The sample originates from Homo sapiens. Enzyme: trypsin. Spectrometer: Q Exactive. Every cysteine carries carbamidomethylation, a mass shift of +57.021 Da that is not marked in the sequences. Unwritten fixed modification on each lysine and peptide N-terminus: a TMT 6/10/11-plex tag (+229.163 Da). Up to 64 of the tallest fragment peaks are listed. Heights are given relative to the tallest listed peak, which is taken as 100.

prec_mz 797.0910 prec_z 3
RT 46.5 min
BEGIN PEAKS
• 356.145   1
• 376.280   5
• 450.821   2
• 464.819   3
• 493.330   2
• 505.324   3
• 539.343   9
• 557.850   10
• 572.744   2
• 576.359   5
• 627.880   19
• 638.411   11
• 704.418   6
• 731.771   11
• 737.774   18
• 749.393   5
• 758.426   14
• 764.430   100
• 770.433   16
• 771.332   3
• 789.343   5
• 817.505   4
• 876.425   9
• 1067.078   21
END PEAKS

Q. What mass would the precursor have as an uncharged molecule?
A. A neutral mass of 2388.251 Da follows from (m/z − 1.00728) × 3.

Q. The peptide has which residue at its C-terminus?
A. K = lysine.

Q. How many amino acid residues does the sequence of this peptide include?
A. Residue count: 14.

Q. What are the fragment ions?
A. 376.280 -> y1 | 539.343 -> y2 | 638.411 -> y3 | 464.819 -> b4++ | 493.330 -> b5++ | 557.850 -> b6++ | 876.425 -> b11++ | 627.880 -> b8-H3PO4++ | 749.393 -> b9-H3PO4++ | 764.430 -> precursor-H3PO4+++

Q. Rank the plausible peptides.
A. VEKIGEGT(ph)Y(ph)GVVYK
How sure: almost certain, 99%

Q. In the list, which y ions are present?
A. y1, y2 and y3.

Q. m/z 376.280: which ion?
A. m/z 376.280 represents y1, namely the last residue (K), charge 1+.